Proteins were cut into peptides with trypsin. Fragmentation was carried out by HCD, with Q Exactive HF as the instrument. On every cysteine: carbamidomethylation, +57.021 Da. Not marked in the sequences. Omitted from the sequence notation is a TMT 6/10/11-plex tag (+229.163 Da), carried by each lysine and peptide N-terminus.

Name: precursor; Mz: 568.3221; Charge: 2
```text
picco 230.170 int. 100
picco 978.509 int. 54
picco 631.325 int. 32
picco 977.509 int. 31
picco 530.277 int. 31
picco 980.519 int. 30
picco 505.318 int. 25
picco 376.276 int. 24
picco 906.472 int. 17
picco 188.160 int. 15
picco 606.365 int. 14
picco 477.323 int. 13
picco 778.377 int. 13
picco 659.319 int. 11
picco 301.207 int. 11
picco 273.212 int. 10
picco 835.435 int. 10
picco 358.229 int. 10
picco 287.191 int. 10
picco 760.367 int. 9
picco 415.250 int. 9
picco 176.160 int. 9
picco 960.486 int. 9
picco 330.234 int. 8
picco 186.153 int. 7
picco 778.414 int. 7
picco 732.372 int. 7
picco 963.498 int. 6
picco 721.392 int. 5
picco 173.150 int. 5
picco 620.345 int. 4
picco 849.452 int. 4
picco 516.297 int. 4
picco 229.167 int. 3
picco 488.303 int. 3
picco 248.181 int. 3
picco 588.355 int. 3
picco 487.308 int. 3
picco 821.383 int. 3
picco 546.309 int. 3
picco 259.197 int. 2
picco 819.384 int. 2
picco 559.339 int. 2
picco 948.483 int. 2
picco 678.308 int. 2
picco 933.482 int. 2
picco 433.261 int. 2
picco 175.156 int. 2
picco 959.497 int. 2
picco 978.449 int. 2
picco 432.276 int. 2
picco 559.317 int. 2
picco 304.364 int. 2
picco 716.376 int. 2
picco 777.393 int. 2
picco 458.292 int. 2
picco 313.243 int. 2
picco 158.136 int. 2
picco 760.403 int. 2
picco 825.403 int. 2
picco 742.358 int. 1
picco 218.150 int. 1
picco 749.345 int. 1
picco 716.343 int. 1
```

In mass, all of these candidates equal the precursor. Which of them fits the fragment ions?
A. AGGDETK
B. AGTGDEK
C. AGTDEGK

A fits best. The counts of b and y ions that match are 12 for A, 10 for B and 6 for C.

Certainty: 0.85
Lower-ranked matches: GAGTDEK 0.10
Marked peaks for the leading candidate:
y(1): 376.28
y(2): 477.32
y(3): 606.37
y(4): 721.39
y(5): 778.41
y(6): 835.44
b(1): 301.21
b(2): 358.23
b(3): 415.25
b(4): 530.28
b(5): 659.32
b(6): 760.37
y(3)-H2O: 588.36
y(5)-H2O: 760.40
b(6)-H2O: 742.36
a(1): 273.21
a(2): 330.23
a(5): 631.33
a(6): 732.37
parent-H2O(2+): 559.32
cleaved tag: 230.17